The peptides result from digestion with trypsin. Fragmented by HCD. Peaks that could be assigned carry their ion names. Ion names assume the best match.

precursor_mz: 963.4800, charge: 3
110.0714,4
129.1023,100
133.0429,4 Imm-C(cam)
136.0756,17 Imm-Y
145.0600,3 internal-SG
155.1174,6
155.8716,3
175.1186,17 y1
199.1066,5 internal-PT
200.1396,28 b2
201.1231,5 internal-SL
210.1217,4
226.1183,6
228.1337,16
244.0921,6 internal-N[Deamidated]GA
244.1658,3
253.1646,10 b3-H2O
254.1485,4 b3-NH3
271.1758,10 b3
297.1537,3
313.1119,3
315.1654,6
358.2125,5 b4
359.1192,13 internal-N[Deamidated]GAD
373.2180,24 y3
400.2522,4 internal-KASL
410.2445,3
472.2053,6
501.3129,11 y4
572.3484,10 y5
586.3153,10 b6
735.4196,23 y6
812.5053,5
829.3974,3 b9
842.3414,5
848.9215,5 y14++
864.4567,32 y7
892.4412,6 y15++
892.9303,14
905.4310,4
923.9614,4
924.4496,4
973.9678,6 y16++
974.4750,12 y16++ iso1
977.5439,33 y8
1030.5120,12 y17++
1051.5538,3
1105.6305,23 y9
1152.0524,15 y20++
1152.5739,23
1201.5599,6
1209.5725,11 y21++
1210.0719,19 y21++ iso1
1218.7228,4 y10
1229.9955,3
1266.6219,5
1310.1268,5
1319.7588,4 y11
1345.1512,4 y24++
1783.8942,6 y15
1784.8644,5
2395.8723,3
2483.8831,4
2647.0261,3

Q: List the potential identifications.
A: AKASLN[Deamidated]GADIYSGC[Carbamidomethyl]C[Carbamidomethyl]TLKIEYAKPTR (prob. 99%)

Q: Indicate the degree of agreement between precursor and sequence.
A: The mass error is -0.9 ppm, as the calculated m/z is 963.4809.

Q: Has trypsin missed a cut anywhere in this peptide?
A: The number of missed sites is 2: after K2 and K18.

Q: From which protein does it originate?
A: Heterogeneous nuclear ribonucleoprotein L (HNRNPL, P14866), residues 247 to 272.

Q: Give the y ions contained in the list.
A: y1, y3, y4, y5, y6, y7, y8, y9, y10, y11, y14, y15, y16, y17, y20, y21 and y24.